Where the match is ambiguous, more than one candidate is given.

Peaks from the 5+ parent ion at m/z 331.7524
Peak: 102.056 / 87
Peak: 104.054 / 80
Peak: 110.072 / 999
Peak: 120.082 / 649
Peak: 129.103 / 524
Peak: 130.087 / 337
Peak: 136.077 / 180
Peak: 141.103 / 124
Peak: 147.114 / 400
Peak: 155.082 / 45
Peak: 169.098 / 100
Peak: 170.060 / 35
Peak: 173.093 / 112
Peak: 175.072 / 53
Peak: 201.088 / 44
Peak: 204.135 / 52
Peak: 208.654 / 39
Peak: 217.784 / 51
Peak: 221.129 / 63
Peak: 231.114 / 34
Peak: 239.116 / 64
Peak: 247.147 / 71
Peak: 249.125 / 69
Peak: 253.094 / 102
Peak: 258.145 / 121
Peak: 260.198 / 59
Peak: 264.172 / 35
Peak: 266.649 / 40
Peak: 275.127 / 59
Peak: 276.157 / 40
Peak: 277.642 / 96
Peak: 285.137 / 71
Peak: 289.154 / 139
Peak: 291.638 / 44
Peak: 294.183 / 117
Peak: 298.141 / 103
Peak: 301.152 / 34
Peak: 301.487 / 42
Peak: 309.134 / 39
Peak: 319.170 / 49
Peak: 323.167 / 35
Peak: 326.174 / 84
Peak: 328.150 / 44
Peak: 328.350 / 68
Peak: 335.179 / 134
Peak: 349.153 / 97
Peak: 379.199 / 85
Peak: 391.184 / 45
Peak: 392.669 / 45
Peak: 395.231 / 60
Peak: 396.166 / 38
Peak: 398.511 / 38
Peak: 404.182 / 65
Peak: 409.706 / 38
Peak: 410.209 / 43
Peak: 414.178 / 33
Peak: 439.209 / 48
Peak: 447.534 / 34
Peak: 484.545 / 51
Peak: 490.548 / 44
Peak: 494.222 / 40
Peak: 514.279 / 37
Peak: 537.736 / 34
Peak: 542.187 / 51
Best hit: PAEFHDSSDHHTFK - 99%
Modified residues: none | Monoisotopic mass: 1653.7172 Da | Precursor error: +5.1 ppm | Intensity explained: 73% | Bonds covered: 11 of 13 | Protein: Reticulocalbin-1 (RCN1, Q15293) | Observed mass: 1653.726 Da
Peak labels:
- imm. E, 102.06
- imm. H, 110.07
- imm. F, 120.08
- y(1)-H2O, 129.10
- y(1)-NH3, 130.09
- a(2), 141.10
- y(1), 147.11
- b(2), 169.10
- internal AE-CO, 173.09
- internal SS, 175.07
- internal AE, 201.09
- internal TF-CO, 221.13
- internal TF-H2O, 231.11
- internal HT, 239.12
- internal TF, 249.13
- internal HD, 253.09
- y(4)(2+), 266.65
- internal HH, 275.13
- internal FH, 285.14
- b(5)(2+), 291.64
- y(2), 294.18
- b(3), 298.14
- y(5)-H2O(2+), 326.17
- precursor-H2O(5+), 328.15
- precursor-NH3(5+), 328.35
- y(5)(2+), 335.18
- b(6)(2+), 349.15
- b(7)(2+), 392.67
- y(3), 395.23
- internal EFH-H2O, 396.17
- y(10)(3+), 404.18
- internal EFH, 414.18
- y(4)-H2O, 514.28

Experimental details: The biological source of the sample is Homo sapiens. Recorded for this sample: method: Q Exactive, LC-MS/MS. MS/MS fragmentation: HCD.